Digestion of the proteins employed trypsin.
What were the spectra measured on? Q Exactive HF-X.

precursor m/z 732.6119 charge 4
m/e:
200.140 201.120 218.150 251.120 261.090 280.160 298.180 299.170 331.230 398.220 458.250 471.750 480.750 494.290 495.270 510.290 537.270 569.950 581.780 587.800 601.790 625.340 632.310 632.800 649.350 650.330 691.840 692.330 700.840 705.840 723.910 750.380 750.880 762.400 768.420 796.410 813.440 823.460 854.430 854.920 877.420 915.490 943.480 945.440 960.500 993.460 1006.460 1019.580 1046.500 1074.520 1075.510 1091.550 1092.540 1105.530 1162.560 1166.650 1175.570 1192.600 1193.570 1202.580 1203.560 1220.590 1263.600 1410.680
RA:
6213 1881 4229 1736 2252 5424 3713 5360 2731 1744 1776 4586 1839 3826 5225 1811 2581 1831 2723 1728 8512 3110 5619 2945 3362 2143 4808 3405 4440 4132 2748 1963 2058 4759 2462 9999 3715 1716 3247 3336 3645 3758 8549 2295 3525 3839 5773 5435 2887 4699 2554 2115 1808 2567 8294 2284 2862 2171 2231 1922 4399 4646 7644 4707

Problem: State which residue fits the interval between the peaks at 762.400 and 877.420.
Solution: The gap equals 115.020 and corresponds to aspartate (D), which has a residue mass of 115.027.

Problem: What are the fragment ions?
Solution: y2 +AK (218.15), y3 +L (331.23), y4 +Y (494.29), y5 +M (625.34), y6 +H (762.40), y7 +D (877.42), y8 +E (1006.46), y9 +V (1105.53), y10 +G (1162.56), y10++ (581.78), y11 +T (1263.60), y11++ (632.31), y12 +F (1410.68), y12++ (705.84), y15++ +PTV (854.43), y15+++ (569.95), b7 (813.44), b8 +F (960.50), b8++ (480.75), b9 +M (1091.55), b10 +E (1220.59), y2-NH3 (201.12), b4-NH3 (495.27), b6-NH3 (649.35), b7-NH3 (796.41), b7-H2O++ (398.22), b8-NH3 (943.48), b8-H2O++ (471.75), b9-NH3 (1074.52), b9-H2O++ (537.27), b10-H2O (1202.58), b10-NH3 (1203.56), b10-H2O++ (601.79), b11-H2O++ (650.33), b12-H2O++ (700.84), b13-H2O++ (750.38), b13-NH3++ (750.88), a2 (200.14), a10 (1192.60), internal ME (261.09), internal RPGF (458.25)

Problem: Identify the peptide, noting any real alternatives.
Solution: QVQRPGFFMEPTVFTGVEDHMYLAK - 0.99

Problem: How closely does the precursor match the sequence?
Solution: Error +1.3 ppm vs. calculated m/z 732.6109.

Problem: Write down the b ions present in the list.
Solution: b7, b8, b9 and b10.

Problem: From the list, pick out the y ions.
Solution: y2, y3, y4, y5, y6, y7, y8, y9, y10, y11, y12 and y15.